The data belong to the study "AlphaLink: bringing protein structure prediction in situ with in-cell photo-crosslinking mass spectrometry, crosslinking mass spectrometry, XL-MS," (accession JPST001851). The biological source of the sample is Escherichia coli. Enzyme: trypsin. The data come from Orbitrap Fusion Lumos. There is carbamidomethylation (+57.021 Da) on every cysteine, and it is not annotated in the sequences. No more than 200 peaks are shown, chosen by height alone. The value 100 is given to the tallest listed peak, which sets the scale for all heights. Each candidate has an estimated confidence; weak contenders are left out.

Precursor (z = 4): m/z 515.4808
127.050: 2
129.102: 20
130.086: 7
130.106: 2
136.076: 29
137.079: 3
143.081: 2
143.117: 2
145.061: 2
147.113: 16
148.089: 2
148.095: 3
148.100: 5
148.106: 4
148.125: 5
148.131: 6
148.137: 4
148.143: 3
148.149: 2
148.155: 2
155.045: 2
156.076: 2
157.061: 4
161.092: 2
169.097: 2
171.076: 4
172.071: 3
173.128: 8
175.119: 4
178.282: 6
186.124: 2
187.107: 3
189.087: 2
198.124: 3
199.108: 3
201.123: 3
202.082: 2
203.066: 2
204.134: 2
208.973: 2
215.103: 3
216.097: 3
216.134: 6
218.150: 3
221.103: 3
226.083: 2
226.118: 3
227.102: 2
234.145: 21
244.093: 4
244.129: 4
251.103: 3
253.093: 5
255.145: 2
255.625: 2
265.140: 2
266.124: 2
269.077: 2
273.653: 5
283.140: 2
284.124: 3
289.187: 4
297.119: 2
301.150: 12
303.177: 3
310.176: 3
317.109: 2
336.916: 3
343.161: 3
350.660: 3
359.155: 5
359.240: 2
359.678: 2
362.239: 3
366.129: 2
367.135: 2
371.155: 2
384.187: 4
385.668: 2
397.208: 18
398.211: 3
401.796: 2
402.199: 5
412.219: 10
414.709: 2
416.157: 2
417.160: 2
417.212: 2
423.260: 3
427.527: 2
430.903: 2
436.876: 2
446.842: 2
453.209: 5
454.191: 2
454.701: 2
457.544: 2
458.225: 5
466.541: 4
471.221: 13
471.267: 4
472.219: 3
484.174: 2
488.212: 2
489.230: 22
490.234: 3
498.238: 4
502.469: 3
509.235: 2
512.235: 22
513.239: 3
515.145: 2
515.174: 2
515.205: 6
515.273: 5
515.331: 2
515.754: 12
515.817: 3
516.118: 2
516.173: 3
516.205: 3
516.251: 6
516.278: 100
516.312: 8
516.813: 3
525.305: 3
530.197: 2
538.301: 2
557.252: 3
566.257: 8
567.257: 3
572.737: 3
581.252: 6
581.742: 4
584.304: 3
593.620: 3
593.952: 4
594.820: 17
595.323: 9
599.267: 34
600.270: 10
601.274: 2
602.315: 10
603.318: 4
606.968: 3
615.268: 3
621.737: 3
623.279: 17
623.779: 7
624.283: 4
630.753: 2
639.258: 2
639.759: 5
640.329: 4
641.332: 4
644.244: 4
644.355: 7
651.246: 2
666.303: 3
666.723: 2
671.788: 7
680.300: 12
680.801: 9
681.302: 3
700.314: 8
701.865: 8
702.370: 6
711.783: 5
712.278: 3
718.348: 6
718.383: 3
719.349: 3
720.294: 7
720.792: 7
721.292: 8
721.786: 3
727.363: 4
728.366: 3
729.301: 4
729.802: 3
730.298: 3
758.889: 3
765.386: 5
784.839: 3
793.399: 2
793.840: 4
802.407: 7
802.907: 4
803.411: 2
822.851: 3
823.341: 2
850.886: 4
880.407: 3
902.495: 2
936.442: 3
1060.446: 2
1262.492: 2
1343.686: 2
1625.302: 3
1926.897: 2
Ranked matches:
1. KGNTSLYDHNDNTSDYSK, probability 90%
Modified residues: none
Precursor error: +0.7 ppm
Cleavages seen: 8 of 17
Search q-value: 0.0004
Protein match: Protease 7 (ompT, P58603)
Organism: Escherichia coli
Peak identities:
599.267: y5
136.076: imm Y
512.235: y4
234.145: y2
129.102: y1-H2O
397.208: y3
623.279: b11²⁺
147.113: y1
471.221: b5-NH3
680.300: b12²⁺
600.270: y5 M+1
680.801: b12²⁺ M+1
700.314: y6
173.128: int. SL-CO
721.292: y12-H2O²⁺ M+1
720.792: y12-H2O²⁺
623.779: b11²⁺ M+1
130.086: y1-NH3
671.788: b12-NH3²⁺
581.252: y5-H2O
216.134: y2-H2O
253.093: int. DH
624.283: b11²⁺ M+2
384.187: b4-NH3
171.076: int. TS-H2O
581.742: y10-H2O²⁺
251.103: int. YS
216.097: int. NT
201.123: int. SL
398.211: y3 M+1
513.239: y4 M+1
584.304: b6-NH3
137.079: imm Y M+1
199.108: y3²⁺
557.252: b10-NH3²⁺
350.660: y6²⁺
172.071: int. GN
822.851: b15-H2O²⁺
681.302: b12²⁺ M+2
472.219: b5-NH3 M+1
823.341: b15-NH3²⁺
366.129: int. SDY
186.124: b2
601.274: y5 M+2
530.197: int. YDHN
203.066: int. SD
161.092: int. TS-CO
416.157: int. YDH
639.258: y11-H2O²⁺
169.097: b2-NH3
283.140: b3-NH3
367.135: int. DHN
130.106: y1-H2O M+1
189.087: int. TS